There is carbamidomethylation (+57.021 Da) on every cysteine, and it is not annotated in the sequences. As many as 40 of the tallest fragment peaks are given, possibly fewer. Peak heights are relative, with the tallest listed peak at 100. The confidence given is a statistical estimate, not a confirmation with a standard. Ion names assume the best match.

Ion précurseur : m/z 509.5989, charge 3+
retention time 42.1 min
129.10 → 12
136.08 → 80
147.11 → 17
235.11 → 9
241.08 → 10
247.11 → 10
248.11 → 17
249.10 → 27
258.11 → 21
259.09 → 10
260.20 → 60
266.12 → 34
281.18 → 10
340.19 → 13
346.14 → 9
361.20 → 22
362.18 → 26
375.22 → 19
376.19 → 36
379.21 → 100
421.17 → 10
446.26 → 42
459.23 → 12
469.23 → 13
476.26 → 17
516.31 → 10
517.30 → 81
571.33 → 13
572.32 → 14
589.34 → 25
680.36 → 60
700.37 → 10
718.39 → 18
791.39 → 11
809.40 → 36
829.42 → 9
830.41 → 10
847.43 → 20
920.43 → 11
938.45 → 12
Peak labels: {"y1": 147.11, "y2": 260.20, "y3": 375.22, "y4": 446.26, "y5": 517.30, "y6": 680.36, "y7": 809.40, "y8": 938.45, "b2": 266.12, "b3": 379.21, "b4": 476.26, "b5": 589.34, "b6": 718.39, "b7": 847.43, "y1-H2O": 129.10, "y7-H2O": 791.39, "y8-H2O": 920.43, "b2-H2O": 248.11, "b2-NH3": 249.10, "b3-H2O": 361.20, "b3-NH3": 362.18, "b4-NH3": 459.23, "b5-H2O": 571.33, "b5-NH3": 572.32, "b6-H2O": 700.37, "b7-H2O": 829.42, "b7-NH3": 830.41, "YA internal": 235.11, "EE-H2O internal": 241.08, "AAN(+0.98) internal": 258.11, "EE internal": 259.09, "PLE internal": 340.19, "YAAN(+0.98) internal": 421.17, "PLEE internal": 469.23, "Imm-Y": 136.08}
Possible sequences:
#1 QHIPLEEYAAN(+0.98)LK 0.99
Theoretical neutral mass: 1525.7777 Da | Error: -1.8 ppm | Measured neutral mass: 1525.775 Da | Order not fixed by the main ion series: Q1-H2

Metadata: Sample from Homo sapiens. The protein sample was treated with trypsin for digestion. Fragmented by HCD.